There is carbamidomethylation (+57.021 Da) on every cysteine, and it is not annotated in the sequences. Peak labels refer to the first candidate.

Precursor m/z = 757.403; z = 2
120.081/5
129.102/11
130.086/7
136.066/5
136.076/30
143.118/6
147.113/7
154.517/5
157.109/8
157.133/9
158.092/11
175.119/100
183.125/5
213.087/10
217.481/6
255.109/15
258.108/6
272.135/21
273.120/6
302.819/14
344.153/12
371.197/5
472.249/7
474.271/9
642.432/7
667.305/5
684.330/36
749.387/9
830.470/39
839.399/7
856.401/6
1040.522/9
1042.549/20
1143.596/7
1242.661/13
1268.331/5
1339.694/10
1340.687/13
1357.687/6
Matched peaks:
175.119,y1
830.470,y8
684.330,b6
272.135,b2
1042.549,y10
255.109,b2-NH3
1242.661,y12
1340.687,y13-NH3
344.153,y3-NH3
158.092,y1-NH3
213.087,int(PD)
1339.694,b13
1040.522,b10
474.271,y4
157.109,y1-H2O
839.399,b8-NH3
472.249,b4
1143.596,y11
273.120,y2-NH3
856.401,b8
1357.687,y13
371.197,b3
667.305,b6-NH3
Proposed peptides:
#1 RDVTPDATLAIADR, 99%
PTMs: none; Elemental formula: C63H108N20O23; Calculated monoisotopic mass: 1512.7896 Da; Share of listed intensity explained: 74%; Protein's organism: Proteus mirabilis; Observed mass: 1512.791 Da

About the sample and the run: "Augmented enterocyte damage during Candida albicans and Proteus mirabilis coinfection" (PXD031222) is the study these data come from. Species in the dataset: Candida albicans and Proteus mirabilis HI4320. The sample: strain: HI4320; medium: KBM cell culture medium; treatment: none (unconditioned medium); time: 5 h. Peptides were produced with trypsin as the protease. Instrument | Q Exactive HF.